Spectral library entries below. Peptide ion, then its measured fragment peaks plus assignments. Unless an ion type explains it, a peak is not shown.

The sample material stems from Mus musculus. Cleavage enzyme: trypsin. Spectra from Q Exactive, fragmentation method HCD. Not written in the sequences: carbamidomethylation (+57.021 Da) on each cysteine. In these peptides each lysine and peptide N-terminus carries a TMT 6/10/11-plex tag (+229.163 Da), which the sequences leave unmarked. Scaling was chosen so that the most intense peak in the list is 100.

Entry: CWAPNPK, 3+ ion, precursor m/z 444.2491
```
1. 159.091: 10 <imm(W)>
2. 184.108: 12 <internal-PN-CO>
3. 212.103: 28 <internal-PN>
4. 230.170: 74 <cleaved tag>
5. 237.167: 18 <y2++>
6. 362.205: 16 <a1>
7. 376.275: 42 <y1>
8. 390.200: 59 <b1>
9. 473.328: 100 <y2>
10. 548.284: 22 <a2>
11. 576.279: 49 <b2>
12. 587.372: 6 <y3>
13. 619.321: 11 <a3>
14. 647.316: 40 <b3>
```
How sure: confident

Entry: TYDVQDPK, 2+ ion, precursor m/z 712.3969
```
1. 230.170: 38 <cleaved tag>
2. 303.222: 5 <a1>
3. 331.217: 11 <b1>
4. 376.275: 9 <y1>
5. 466.285: 2 <a2>
6. 473.328: 100 <y2>
7. 494.281: 4 <b2>
8. 588.355: 3 <y3>
9. 609.307: 32 <b3>
10. 708.376: 8 <b4>
11. 716.416: 2 <y4>
12. 815.483: 4 <y5>
13. 836.434: 7 <b5>
14. 951.461: 41 <b6>
15. 1093.569: 2 <y7>
```
How sure: confident